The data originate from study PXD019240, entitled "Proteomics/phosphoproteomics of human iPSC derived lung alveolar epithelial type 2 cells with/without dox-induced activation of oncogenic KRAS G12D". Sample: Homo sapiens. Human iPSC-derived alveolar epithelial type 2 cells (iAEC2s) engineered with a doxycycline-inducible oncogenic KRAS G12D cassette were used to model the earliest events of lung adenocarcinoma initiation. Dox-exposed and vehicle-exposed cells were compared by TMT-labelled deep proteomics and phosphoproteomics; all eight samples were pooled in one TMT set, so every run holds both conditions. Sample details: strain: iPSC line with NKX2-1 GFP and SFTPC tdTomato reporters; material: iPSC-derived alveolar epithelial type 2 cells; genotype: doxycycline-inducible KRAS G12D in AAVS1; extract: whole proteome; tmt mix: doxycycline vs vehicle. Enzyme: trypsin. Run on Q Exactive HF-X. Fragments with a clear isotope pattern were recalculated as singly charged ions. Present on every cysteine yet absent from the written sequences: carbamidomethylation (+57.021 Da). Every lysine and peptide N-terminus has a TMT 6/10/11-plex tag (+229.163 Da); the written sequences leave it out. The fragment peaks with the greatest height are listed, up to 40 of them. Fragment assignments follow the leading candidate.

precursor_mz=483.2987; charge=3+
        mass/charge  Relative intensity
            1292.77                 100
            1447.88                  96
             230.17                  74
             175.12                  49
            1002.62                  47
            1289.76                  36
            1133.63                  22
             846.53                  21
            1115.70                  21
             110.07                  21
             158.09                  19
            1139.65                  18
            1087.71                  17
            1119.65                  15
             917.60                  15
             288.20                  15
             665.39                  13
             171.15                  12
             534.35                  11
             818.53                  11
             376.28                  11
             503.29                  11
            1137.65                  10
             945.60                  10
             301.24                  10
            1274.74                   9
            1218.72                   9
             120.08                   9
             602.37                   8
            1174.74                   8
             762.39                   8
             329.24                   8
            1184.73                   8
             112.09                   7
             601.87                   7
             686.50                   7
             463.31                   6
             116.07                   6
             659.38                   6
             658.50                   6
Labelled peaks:
Imm-R-NH3 112.09
y1-NH3 158.09
y1 175.12
intact tag 230.17
a1 301.24
b1 329.24
y5 503.29
b7++ 601.87
y6 602.37
a2 658.50
b2 686.50
y7 762.39
a3 818.53
b3 846.53
a4 917.60
b4 945.60
b5 1002.62
a6 1087.71
b6 1115.70
y8 1119.65
b7-H2O 1184.73
precursor 1447.88
Proposed peptide: VKCVGLSAR
Estimated probability: 99%
Competing matches: none close
Modifications: only the fixed ones; Molecular formula: C57[13C]8H116N16[15N]2O16S; Precursor mass error: -0.3 ppm; Matched intensity: 60%; Bonds covered: 8 of 8; Source protein: Origin recognition complex subunit 6 (ORC6, Q9Y5N6); Residues whose order the peaks leave open: none